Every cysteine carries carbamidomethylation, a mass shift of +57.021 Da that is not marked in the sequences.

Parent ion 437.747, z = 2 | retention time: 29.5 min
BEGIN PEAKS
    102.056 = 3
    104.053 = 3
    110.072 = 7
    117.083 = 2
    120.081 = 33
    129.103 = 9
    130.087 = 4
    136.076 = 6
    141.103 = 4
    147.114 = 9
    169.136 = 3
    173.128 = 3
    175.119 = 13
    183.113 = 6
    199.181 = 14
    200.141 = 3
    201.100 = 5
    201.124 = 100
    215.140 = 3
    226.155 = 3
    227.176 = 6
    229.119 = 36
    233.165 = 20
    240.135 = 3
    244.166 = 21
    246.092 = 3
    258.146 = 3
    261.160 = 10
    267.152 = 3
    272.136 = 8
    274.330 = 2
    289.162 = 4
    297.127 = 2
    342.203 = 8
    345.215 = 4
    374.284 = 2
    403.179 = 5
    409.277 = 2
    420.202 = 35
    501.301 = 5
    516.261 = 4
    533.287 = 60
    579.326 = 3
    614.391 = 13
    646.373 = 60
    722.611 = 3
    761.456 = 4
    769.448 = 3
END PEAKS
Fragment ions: y1 = 175.119 | y2 = 289.162 | y3 = 420.202 | y4 = 533.287 | y5 = 646.373 | b2 = 229.119 | b3 = 342.203 | y2-17 = 272.136 | y3-17 = 403.179 | y4-17 = 516.261 | a2 = 201.124 | internal LL-28 = 199.181 | internal LL = 227.176 | internal MN = 246.092 | immonium M = 104.053
Best match: DLLLMNR
Confidence: firm, 99%
Modified residues: none
Molecular formula: C37H67N11O11S
Calculated monoisotopic mass: 873.4742 Da

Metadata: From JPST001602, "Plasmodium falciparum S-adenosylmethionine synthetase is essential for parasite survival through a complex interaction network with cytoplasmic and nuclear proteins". Experimental condition: organism: Plasmodium falciparum; strain: NF54; extract: streptavidin pull-down of biotinylated proteins; method: nanoLC-MS/MS Orbitrap Exploris 480 DDA positive mode. Proteins were subjected to digestion with trypsin. Fragmentation method: HCD.